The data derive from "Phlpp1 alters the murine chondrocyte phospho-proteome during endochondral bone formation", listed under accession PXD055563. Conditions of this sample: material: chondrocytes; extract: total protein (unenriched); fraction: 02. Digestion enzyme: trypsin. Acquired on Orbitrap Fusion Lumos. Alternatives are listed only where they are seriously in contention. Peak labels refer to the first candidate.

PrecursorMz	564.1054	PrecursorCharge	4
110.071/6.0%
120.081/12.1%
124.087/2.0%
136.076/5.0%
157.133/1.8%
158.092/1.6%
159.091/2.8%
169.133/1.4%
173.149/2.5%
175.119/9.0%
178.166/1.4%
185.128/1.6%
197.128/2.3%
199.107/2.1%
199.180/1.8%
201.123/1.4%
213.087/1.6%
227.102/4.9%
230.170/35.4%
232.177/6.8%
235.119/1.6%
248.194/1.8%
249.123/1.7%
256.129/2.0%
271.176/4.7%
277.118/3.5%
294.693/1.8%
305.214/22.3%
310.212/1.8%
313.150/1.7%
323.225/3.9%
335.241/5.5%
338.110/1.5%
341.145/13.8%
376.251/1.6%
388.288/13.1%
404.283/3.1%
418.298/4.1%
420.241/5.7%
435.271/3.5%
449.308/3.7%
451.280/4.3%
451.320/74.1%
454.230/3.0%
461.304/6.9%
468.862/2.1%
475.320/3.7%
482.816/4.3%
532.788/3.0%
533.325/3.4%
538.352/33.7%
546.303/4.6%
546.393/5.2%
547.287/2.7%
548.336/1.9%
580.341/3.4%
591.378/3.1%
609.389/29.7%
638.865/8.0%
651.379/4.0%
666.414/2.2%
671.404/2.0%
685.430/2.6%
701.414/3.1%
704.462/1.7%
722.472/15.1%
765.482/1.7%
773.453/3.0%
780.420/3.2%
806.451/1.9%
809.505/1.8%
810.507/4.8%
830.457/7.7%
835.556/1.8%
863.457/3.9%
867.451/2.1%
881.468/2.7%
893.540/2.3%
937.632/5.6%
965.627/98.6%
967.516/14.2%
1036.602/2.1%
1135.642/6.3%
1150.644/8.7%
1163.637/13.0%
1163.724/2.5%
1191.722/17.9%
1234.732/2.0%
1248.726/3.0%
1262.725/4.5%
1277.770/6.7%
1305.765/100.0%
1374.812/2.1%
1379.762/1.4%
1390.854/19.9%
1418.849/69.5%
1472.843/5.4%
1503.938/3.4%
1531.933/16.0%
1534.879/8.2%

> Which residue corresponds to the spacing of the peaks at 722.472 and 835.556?
The interval measures 113.084 and matches leucine or isoleucine (L/I), residue mass 113.084.

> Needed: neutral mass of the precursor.
By the relation M = (m/z − 1.00728) × 4, M is 2252.392 Da.

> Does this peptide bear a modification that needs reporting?
Yes, a TMTpro tag on the N-terminus, a TMTpro tag on K3 and a TMTpro tag on K12.

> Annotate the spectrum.
y1 +K(+304.21) 451.320, y2 +S 538.352, y3 +A 609.389, y4 +L 722.472, y5 +L 835.556, b1 +(+304.21)-D 420.241, b2 +L 533.325, b3 +K(+304.21) 965.627, b5 +PE 1191.722, b6 +N 1305.765, b7 +L 1418.849, b8 +L 1531.933, y3-H2O 591.378, y4-H2O 704.462, b7-NH3^2 701.414, b11-NH3^2 893.540, a3 937.632, a5 1163.724, a6 1277.770, a7 1390.854, a8 1503.938, int. LA-CO 157.133, int. LA 185.128, int. PE-CO 199.107, int. PE 227.102, int. PEN 341.145, int. PENL 454.230, int. LK(+304.21) 546.393, intact tag 305.214

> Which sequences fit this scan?
(+304.21)-DLK(+304.21)PENLLLASK(+304.21)
Confidence: 0.99